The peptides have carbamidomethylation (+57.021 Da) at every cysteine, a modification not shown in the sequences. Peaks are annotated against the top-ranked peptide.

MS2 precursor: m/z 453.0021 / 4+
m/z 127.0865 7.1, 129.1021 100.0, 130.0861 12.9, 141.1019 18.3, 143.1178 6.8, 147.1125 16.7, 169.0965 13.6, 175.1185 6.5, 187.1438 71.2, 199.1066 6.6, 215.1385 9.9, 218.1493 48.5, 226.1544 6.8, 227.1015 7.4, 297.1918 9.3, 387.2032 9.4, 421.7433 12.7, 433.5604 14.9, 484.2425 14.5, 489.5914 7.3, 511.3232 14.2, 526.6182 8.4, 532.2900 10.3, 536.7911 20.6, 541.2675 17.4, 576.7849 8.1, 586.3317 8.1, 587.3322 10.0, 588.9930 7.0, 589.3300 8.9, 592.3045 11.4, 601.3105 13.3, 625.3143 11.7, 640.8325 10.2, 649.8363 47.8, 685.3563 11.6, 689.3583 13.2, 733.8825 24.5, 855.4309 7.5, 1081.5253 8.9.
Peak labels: 129.10 is y1-H2O, 187.14 is a2, 218.15 is y2, 649.84 is y11^2, 733.88 is y13^2, 536.79 is y9^2, 141.10 is int(PA-CO), 147.11 is y1, 433.56 is y11^3, 511.32 is b5, 169.10 is int(PA), 601.31 is y10^2, 130.09 is y1-NH3, 421.74 is y7^2, 685.36 is y12^2, 592.30 is y10-H2O^2, 532.29 is y14^3, 640.83 is y11-H2O^2, 215.14 is b2, 297.19 is int(KPA), 227.10 is int(PE), 489.59 is y13^3, 226.15 is int(KP), 199.11 is int(PE-CO)
Candidates:
#1 TIKPAPETEKRPQDAK (very strong)
Elemental formula: C78H133N23O26; Theoretical neutral mass: 1807.9792 Da; Bond coverage: 9 of 15; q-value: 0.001; Observed mass: 1807.979 Da; Stretches of unproven order: T1-I2, T8-E9, K10-D14

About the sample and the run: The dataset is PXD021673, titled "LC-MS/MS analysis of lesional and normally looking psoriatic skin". Species: Homo sapiens. Sample conditions: material: healthy skin; clinical group: healthy volunteer. Proteins were digested with trypsin. These are HCD spectra acquired on Q Exactive.